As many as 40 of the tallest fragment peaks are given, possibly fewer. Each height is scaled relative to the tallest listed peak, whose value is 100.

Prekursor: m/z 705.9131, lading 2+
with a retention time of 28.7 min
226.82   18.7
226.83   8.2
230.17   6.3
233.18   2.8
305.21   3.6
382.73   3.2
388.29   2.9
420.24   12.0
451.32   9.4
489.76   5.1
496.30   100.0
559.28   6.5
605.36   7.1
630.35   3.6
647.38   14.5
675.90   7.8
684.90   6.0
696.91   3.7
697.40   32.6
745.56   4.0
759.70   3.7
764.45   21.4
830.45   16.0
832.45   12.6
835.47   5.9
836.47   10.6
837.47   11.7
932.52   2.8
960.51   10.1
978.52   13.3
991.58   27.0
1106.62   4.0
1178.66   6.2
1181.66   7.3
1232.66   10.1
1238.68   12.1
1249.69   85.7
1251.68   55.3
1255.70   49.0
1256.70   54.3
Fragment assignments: none made
Sequence: no confident match

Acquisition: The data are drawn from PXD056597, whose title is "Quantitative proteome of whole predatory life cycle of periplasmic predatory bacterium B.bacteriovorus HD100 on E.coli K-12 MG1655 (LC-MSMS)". Organism of origin: Bdellovibrio bacteriovorus HD100. Conditions of this sample: strain: HD100 and K-12 MG1655; material: cell pellet; genotype: wild type; medium: Ca/HEPES buffer. The sample was digested using trypsin. Instrument used: Orbitrap Fusion Lumos.